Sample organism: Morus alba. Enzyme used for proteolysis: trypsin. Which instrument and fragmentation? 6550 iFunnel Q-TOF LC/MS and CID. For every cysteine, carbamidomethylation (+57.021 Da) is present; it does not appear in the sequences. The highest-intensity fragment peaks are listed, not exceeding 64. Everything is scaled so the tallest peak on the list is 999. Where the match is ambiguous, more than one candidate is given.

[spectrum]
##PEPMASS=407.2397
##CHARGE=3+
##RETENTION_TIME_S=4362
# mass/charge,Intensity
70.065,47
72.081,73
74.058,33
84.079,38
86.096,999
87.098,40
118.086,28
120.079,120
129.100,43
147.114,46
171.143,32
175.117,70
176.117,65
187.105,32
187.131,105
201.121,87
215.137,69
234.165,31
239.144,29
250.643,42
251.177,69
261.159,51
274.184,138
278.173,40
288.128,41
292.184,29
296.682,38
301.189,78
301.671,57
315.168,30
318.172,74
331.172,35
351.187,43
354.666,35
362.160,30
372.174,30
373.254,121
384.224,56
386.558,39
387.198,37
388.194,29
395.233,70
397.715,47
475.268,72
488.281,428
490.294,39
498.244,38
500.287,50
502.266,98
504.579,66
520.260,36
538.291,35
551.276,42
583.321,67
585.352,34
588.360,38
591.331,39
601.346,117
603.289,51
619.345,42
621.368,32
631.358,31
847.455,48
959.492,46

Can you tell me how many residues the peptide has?
Number of residues: 11.

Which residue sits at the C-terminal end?
Arginine, written R.

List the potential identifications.
LFGVTTLDVVR (99%)

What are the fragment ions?
mz,ion
72.08,imm. V
86.10,imm. L/I
87.10,imm. L/I isotope
120.08,imm. F
175.12,y1+
187.13,y3++
215.14,int TL
261.16,b2+
274.18,y2+
292.18,y5-H2O++
301.19,y5++
373.25,y3+
488.28,y4+
500.29,b5-H2O+
619.35,b6+
847.46,b8+

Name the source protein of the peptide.
Malate dehydrogenase (L484_015952, W9QNR6, Morus notabilis), residues 219 to 229; it is shared, with other genes numbering 1.

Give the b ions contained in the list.
b2, b6 and b8.

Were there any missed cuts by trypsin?
No missed cleavages.